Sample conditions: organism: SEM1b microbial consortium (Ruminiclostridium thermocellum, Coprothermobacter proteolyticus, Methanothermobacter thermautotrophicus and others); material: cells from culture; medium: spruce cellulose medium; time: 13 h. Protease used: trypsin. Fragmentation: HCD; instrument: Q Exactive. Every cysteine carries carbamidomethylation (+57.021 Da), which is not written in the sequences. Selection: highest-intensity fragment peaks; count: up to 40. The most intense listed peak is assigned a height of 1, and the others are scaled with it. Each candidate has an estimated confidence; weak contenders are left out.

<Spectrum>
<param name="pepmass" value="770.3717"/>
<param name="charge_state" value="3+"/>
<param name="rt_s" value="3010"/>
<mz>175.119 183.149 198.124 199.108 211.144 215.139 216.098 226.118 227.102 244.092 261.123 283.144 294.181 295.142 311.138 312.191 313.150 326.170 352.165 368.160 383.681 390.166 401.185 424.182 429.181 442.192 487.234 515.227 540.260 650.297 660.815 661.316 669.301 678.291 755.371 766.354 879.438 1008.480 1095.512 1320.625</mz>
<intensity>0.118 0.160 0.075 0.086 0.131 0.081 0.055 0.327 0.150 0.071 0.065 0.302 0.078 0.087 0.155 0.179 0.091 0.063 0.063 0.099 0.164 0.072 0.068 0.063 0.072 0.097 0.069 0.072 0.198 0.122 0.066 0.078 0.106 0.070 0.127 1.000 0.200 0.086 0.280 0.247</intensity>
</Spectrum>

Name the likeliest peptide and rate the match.
YFFGYPITPQSELPEYMAR (confident, 99%)

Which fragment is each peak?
[(175.119, "y_1"), (540.260, "y_4"), (669.301, "y_5"), (766.354, "y_6"), (383.681, "y_6++"), (879.438, "y_7"), (1008.480, "y_8"), (1095.512, "y_9"), (1320.625, "y_11"), (660.815, "y_11++"), (311.138, "b_2"), (515.227, "b_4"), (678.291, "b_5"), (283.144, "a_2"), (487.234, "a_4"), (650.297, "a_5"), (183.149, "internal PI-CO"), (198.124, "internal PQ-CO"), (199.108, "internal TP"), (211.144, "internal PI"), (215.139, "internal IT"), (216.098, "internal QS"), (226.118, "internal PQ"), (227.102, "internal PE"), (261.123, "internal YP"), (294.181, "internal PIT-H2O"), (295.142, "internal FF"), (312.191, "internal PIT"), (313.150, "internal PQS"), (352.165, "internal FFG"), (368.160, "internal FGY"), (390.166, "internal PEY"), (442.192, "internal PQSE"), (661.316, "y_11++ iso1")]

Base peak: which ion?
The peak at m/z 766.354 belongs to y_6, i.e. the last 6 residues (PEYMAR), charge 1+.